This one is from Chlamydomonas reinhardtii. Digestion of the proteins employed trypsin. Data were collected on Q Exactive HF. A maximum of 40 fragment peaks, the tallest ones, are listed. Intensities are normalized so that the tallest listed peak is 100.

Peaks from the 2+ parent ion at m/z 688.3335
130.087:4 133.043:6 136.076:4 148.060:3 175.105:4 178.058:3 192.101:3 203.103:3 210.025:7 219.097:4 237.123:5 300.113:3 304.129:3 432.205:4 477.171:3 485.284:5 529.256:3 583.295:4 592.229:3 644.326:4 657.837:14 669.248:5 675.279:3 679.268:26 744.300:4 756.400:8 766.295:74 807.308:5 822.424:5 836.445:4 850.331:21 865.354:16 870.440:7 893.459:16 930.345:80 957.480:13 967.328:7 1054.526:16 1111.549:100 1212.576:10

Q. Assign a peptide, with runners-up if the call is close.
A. YTGPSNARPAAAAE (99%)

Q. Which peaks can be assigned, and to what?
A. 148.060 y1+ | 219.097 y2+ | 432.205 y5+ | 529.256 y6+ | 756.400 y8+ | 870.440 y9+ | 957.480 y10+ | 1054.526 y11+ | 1111.549 y12+ | 304.129 b3-H2O+ | 237.123 a2+ | 136.076 imm(Y)

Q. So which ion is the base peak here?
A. It is y12+ at m/z 1111.549: the last 12 residues (GPSNARPAAAAE), charge 1+.